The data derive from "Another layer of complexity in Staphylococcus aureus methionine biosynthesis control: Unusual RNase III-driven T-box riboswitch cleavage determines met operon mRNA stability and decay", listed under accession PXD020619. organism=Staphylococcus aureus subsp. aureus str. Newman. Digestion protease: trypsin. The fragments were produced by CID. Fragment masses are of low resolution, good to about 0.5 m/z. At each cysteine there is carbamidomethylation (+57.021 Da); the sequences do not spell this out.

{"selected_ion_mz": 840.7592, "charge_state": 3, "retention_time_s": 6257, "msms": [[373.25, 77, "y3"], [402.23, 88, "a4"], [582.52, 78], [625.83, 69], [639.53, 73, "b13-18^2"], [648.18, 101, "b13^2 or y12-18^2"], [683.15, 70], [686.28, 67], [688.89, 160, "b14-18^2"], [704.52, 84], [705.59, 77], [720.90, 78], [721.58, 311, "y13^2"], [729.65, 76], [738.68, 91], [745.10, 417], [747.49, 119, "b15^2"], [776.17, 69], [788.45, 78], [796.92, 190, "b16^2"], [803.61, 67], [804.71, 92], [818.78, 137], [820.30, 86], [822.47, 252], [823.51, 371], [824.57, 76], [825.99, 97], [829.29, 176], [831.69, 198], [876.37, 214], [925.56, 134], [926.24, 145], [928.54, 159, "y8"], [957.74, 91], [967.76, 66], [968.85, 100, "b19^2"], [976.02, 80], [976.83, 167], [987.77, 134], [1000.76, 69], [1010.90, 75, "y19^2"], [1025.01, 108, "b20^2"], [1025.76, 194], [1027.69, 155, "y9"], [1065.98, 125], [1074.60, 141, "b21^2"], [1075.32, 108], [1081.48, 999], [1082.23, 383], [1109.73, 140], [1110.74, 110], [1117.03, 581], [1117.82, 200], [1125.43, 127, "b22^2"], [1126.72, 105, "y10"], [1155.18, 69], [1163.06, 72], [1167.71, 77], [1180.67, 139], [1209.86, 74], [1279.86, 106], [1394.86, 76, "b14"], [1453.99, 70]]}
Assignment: DLSNAGAHVVDESVVVDNNIVTSR(+10) (moderate)